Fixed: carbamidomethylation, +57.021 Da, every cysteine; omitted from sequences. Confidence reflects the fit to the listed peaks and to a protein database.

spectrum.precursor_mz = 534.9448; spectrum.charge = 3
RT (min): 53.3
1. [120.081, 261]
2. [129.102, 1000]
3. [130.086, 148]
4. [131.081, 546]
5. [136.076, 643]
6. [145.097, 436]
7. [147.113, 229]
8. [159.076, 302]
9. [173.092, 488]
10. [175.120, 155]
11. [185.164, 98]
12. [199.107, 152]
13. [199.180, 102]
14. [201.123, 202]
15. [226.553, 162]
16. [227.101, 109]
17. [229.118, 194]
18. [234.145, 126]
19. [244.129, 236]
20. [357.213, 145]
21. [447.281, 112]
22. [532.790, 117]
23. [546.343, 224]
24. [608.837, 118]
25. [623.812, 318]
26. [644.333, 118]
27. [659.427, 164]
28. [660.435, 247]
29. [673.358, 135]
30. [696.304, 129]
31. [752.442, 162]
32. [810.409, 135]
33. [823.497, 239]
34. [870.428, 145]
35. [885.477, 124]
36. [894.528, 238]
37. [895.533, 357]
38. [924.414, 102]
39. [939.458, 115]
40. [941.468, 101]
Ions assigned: y1 (147.113), y2 (234.145), y6 (696.304), y8 (924.414), y11(2+) (623.812), b3 (357.213), y1-H2O (129.102), y1-NH3 (130.086)
Best hit: KIDPPKDIMEAMSK
Certainty: fairly high, 90%
Modifications: none; Molecular formula: C69H119N17O22S2; Share of listed intensity explained: 24%; Bonds covered: 5 of 13; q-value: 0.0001; Protein: Membrane protease subunit, stomatin/prohibitin (Ferpe_0943, H9UC10); Position in protein: 160-173; Organism: Fervidobacterium pennivorans; Observed mass: 1601.813 Da; Order taken from the database: K1-D3, P4-K6, D7-I8, M9-M12

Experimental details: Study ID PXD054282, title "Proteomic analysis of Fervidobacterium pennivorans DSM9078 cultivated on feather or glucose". Sample species: Fervidobacterium pennivorans DSM 9078. Proteins were digested with trypsin. The data come from Orbitrap Exploris 480.